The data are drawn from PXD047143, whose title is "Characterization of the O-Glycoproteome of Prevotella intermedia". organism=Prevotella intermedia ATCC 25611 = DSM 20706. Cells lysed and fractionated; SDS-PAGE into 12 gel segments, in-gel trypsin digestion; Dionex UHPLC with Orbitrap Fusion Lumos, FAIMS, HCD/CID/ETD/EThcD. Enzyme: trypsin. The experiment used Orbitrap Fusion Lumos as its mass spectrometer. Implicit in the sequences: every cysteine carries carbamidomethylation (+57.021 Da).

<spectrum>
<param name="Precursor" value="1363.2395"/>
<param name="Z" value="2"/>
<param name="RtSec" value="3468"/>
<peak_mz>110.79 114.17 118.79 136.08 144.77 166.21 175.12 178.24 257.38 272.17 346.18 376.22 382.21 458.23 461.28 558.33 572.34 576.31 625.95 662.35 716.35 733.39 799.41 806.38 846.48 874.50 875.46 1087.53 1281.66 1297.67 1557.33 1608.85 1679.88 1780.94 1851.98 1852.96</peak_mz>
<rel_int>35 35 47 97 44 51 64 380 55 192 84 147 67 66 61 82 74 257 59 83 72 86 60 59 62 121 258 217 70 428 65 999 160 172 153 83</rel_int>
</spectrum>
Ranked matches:
1. VIYVTINAATAPTLPLPDLADNSSLR (prob. 0.90)
PTMs: none
Formula: C122H201N31O39
Calculated mass: 2724.4698 Da
Mass error: -2.0 ppm
Matched intensity: 63%
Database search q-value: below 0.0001
Neutral mass: 2724.464 Da
Stretches of unproven order: V1-Y3, V4-A8, P12-L14, P15-L16, P17-D18, L19-D21, N22-L25
Peak assignments: 175.12 = y1, 576.31 = y5, 875.46 = y8, 1087.53 = y10, 1297.67 = y12, 1608.85 = y15, 1679.88 = y16, 1780.94 = y17, 1851.98 = y18, 376.22 = b3, 874.50 = b8, 558.33 = b5-H2O, 136.08 = immonium Y